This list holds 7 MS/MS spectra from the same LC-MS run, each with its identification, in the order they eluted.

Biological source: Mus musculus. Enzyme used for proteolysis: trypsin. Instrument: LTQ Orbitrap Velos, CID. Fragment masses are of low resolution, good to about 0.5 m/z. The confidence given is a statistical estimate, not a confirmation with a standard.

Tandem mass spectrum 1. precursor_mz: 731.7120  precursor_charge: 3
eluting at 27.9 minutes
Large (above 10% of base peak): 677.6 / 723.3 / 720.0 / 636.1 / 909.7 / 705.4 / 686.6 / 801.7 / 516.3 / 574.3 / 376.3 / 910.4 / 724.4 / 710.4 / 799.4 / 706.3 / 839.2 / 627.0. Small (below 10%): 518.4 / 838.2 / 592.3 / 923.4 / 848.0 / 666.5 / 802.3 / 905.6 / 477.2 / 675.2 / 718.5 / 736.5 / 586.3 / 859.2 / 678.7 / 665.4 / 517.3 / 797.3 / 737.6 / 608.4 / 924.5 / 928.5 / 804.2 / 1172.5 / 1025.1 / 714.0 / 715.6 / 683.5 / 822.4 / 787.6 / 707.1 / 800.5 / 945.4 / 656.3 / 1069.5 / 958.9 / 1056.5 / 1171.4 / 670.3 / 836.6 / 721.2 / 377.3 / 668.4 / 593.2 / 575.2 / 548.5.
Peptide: (tmt)-QASPGEQEDVTVMDTK(tmt) (confidence 99%)
Elemental formula: C86[13C]8H155N21[15N]2O34S | Precursor error: +4.8 ppm | Residues the ladder does not order: Q1-S3, P4-G5, Q7-E8
Explained peaks: 376.3 [y_1], 377.3 [y_1 isotope], 477.2 [y_2], 516.3 [b_3], 517.3 [b_3 isotope], 574.3 [y_3-18], 575.2 [y_3-18 isotope], 586.3 [b_9(2+)], 592.3 [y_3], 593.2 [y_3 isotope], 627.0 [b_10-18(2+)], 636.1 [b_10(2+)], 670.3 [b_5], 677.6 [b_11-18(2+)], 686.6 [b_11(2+)], 705.4 [y_4-18], 723.3 [y_4], 724.4 [y_4 isotope], 799.4 [b_6], 800.5 [b_6 isotope], 801.7 [b_13(2+)], 822.4 [y_5], 839.2 [y_13(2+)], 909.7 [b_15(2+)], 910.4 [b_7-17 or y_15-17(2+)], 923.4 [y_6], 924.5 [y_6 isotope], 1056.5 [b_8], 1171.4 [b_9]

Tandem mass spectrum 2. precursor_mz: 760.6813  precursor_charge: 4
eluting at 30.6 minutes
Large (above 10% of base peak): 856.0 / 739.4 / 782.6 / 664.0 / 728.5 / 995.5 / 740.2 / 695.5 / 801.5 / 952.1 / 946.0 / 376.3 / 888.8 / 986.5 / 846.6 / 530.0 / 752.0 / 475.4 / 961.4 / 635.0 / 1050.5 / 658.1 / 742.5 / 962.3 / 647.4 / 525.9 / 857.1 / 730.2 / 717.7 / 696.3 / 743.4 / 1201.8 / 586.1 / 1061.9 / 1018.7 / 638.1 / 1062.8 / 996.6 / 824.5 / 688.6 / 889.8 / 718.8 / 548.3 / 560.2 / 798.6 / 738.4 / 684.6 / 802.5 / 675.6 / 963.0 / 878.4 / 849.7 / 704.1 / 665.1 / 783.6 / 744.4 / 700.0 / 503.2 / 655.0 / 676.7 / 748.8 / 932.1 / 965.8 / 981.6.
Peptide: (tmt)-NSESK(tmt)PK(tmt)EPAFSPEEGYVK(tmt) (confidence 99%)
Elemental formula: C126[13C]16H223N27[15N]4O41 | Precursor error: +7.4 ppm | Residues the ladder does not order: N1-E3, S4-K5, P6-K7, E8-A10, P13-E14
Explained peaks: 376.3 [y_1], 475.4 [y_2], 525.9 [y_7(2+)], 560.2 [b_3], 647.4 [b_4 or y_13(3+)], 695.5 [y_4], 696.3 [y_4 isotope], 730.2 [b_7(2+)], 739.4 [b_14(3+)], 782.6 [b_15(3+) or y_12-18(2+)], 801.5 [b_16(3+)], 824.5 [y_5], 856.0 [b_17(3+)], 878.4 [b_10(2+)], 888.8 [b_18(3+)], 952.1 [b_11(2+)], 995.5 [b_12(2+)], 1018.7 [y_14(2+)], 1050.5 [y_7], 1201.8 [b_16(2+)]

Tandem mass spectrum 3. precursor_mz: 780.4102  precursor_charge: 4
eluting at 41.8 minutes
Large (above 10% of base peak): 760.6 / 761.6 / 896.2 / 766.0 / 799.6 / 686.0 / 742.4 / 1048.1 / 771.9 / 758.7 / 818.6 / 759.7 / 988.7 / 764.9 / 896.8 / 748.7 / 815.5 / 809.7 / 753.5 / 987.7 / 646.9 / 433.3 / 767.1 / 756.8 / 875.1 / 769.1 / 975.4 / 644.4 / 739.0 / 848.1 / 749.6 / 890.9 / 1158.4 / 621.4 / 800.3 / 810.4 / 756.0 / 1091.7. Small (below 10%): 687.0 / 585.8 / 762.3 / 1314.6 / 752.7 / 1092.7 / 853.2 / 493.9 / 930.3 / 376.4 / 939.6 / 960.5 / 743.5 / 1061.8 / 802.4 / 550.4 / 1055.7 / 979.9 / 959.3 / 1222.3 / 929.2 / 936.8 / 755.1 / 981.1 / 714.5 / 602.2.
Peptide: (tmt)-HLATGNYLAAELNPDYRDAQNEGK(tmt) (confidence 99%)
Elemental formula: C130[13C]8H214N36[15N]2O44 | Precursor error: +7.4 ppm | Residues the ladder does not order: H1-N6, D15-A19
Explained peaks: 376.4 [y_1], 433.3 [y_2], 493.9 [b_7(2+)], 550.4 [b_8(2+)], 585.8 [b_9(2+)], 621.4 [b_10(2+)], 686.0 [b_11(2+)], 742.4 [b_12(2+)], 766.0 [y_18(3+)], 799.6 [b_13(2+)], 818.6 [y_12(2+)], 848.1 [b_14(2+)], 853.2 [b_21(3+)], 875.1 [y_13(2+)], 896.2 [b_22(3+)], 939.6 [y_14(2+)], 975.4 [y_15(2+)], 1158.4 [b_19(2+)], 1222.3 [b_20(2+)]

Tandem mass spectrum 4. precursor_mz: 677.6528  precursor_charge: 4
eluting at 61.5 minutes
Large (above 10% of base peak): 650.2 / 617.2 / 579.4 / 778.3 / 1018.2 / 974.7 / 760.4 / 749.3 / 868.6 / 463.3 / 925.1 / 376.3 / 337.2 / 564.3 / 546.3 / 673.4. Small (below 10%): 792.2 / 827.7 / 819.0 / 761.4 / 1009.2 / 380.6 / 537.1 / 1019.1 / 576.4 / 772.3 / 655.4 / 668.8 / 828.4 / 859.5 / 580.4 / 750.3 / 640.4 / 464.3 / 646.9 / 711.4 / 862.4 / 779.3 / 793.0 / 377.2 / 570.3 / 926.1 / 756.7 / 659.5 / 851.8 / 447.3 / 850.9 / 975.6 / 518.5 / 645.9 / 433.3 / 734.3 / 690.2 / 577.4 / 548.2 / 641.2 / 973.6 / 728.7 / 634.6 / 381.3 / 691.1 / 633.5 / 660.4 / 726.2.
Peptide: (tmt)-GGPEK(tmt)HEVTGWVLVSPLSK(tmt) (confidence 99%)
Elemental formula: C116[13C]12H206N27[15N]3O33 | Precursor error: +5.3 ppm | Residues the ladder does not order: G1-E4, K5-W11
Explained peaks: 337.2 [y_4(2+)], 376.3 [y_1], 377.2 [y_1 isotope], 463.3 [y_2], 546.3 [b_11(3+)], 570.3 [b_4], 576.4 [y_3], 577.4 [y_3 isotope], 579.4 [b_12(3+)], 617.2 [b_13(3+)], 650.2 [b_14(3+)], 655.4 [y_4-18], 673.4 [y_4], 760.4 [y_5], 761.4 [y_5 isotope], 778.3 [b_18(3+)], 819.0 [b_11(2+)], 859.5 [y_6], 868.6 [b_12(2+)], 925.1 [b_13(2+)], 974.7 [b_14(2+)], 1009.2 [b_15-18(2+)], 1018.2 [b_15(2+)]

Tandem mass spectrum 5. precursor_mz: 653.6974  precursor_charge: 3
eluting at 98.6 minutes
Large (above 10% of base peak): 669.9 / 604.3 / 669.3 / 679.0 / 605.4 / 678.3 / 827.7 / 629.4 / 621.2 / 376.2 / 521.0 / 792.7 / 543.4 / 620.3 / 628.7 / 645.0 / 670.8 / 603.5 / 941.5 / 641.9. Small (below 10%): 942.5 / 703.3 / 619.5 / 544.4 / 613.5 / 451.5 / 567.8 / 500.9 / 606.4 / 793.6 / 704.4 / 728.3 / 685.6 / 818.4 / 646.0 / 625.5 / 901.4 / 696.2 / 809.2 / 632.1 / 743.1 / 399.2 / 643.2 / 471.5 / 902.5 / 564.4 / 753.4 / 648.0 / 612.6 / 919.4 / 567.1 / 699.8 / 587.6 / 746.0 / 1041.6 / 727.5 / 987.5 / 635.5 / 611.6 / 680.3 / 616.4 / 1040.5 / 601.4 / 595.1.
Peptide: (tmt)-TIVPWDVDTVC(nem)K(tmt) (confidence 99%)
Elemental formula: C84[13C]8H145N17[15N]2O25S | Precursor error: +5.9 ppm | Residues the ladder does not order: T1-V3, P4-D6, D8-T9
Explained peaks: 376.2 [y_1], 521.0 [b_7(2+)], 543.4 [b_3], 544.4 [b_3 isotope], 604.3 [y_2], 605.4 [y_2 isotope], 628.7 [b_9(2+)], 669.3 [b_10-18(2+)], 678.3 [b_10(2+)], 703.3 [y_3], 792.7 [b_11(2+)], 919.4 [y_5], 941.5 [b_6], 1040.5 [b_7]

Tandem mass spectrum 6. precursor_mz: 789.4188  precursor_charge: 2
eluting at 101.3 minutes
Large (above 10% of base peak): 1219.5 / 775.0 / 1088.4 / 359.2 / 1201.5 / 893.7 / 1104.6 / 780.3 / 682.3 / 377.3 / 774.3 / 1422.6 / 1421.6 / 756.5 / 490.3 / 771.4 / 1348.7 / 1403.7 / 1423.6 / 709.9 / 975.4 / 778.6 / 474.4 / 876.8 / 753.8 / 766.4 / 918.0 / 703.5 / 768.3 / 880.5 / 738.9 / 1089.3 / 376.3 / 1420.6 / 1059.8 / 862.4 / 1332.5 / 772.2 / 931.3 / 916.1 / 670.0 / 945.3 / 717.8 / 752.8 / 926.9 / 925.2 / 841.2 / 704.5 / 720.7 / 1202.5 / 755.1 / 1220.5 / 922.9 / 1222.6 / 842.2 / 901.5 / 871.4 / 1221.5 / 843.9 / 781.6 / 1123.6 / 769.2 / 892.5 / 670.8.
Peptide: (tmt)-FLGSC(nem)LEDLAR (confidence 99%)
Elemental formula: C67[13C]4H113N16[15N]O21S | Precursor error: +6.9 ppm | Residues the ladder does not order: G3-C5, L9-A10
Explained peaks: 359.2 [y_3], 377.3 [b_1], 474.4 [y_4], 490.3 [b_2], 780.3 [precursor-18(2+)], 862.4 [b_5], 975.4 [b_6], 1088.4 [y_9], 1089.3 [y_9 isotope], 1104.6 [b_7], 1201.5 [y_10], 1202.5 [y_10 isotope], 1219.5 [b_8], 1220.5 [b_8 isotope], 1403.7 [b_10]

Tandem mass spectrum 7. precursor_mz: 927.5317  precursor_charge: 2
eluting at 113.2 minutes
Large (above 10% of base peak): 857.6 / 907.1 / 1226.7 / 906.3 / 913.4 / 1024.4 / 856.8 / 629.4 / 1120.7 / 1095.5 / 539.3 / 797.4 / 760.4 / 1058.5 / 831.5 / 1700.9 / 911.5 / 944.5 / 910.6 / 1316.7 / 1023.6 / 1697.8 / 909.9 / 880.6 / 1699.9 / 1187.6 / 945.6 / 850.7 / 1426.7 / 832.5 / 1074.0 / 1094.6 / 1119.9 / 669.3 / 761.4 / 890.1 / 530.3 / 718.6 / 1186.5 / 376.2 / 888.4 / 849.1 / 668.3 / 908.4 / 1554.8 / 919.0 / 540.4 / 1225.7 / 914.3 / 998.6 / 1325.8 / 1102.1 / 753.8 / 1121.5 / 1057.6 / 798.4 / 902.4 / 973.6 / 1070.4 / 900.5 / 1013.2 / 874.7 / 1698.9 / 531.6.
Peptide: (tmt)-AQTVMALLEEYK(tmt) (confidence 99%)
Elemental formula: C78[13C]8H142N16[15N]2O24S | Precursor error: +6.2 ppm | Residues the ladder does not order: A1-T3
Explained peaks: 376.2 [y_1], 530.3 [b_3], 539.3 [y_2], 540.4 [y_2 isotope], 629.4 [b_4], 668.3 [y_3], 760.4 [b_5], 761.4 [b_5 isotope], 797.4 [y_4], 798.4 [y_4 isotope], 831.5 [b_6], 910.6 [y_5], 944.5 [b_7], 1023.6 [y_6], 1057.6 [b_8], 1094.6 [y_7], 1225.7 [y_8]